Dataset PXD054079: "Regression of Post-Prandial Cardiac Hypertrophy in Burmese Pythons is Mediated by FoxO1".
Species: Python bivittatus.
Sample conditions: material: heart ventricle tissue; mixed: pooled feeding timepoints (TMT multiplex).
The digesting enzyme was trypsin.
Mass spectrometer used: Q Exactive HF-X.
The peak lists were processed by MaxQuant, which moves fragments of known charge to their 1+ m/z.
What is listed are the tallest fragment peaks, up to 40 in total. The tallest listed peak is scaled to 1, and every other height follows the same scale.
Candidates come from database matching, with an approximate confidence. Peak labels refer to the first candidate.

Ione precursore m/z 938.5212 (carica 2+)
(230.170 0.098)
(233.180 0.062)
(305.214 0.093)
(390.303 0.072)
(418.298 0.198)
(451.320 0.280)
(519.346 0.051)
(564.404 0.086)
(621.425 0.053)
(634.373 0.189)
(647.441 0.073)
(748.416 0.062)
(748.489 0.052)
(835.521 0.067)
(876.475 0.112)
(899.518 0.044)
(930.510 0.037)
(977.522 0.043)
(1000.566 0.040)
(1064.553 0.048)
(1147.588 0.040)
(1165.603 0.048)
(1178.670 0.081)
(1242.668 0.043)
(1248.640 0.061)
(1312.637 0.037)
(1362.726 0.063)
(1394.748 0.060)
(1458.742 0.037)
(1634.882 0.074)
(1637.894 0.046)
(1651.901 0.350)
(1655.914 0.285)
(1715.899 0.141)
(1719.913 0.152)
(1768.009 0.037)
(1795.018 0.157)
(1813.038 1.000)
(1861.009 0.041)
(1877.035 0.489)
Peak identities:
451.32,y1 +K(tmtpro)
564.40,y2 +I
899.52,y5 +STM(ox)
1000.57,y6 +T
1242.67,y8 +NQ
1458.74,y10 +TD
418.30,b1 +(tmtpro)-L
519.35,b2 +T
634.37,b3 +D
748.42,b4 +N
876.48,b5 +Q
977.52,b6 +T
1064.55,b7 +S
1165.60,b8 +T
1312.64,b9 +M(ox)
647.44,y3-CH4SO
748.49,y4-CH4SO
835.52,y5-CH4SO
1178.67,y8-CH4SO
1394.75,y10-CH4SO
1147.59,b8-H2O
1248.64,b9-CH4SO
390.30,a1
305.21,cleaved tag
Match: (tmtpro)-LTDNQTSTM(ox)IK(tmtpro), 0.99
PTMs: a TMTpro tag on the N-terminus, oxidation on M9 and a TMTpro tag on K11
Precursor error: +0.5 ppm
Matched intensity: 38%
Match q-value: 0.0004
Precursor neutral mass: 1875.028 Da
Stretches of unproven order: none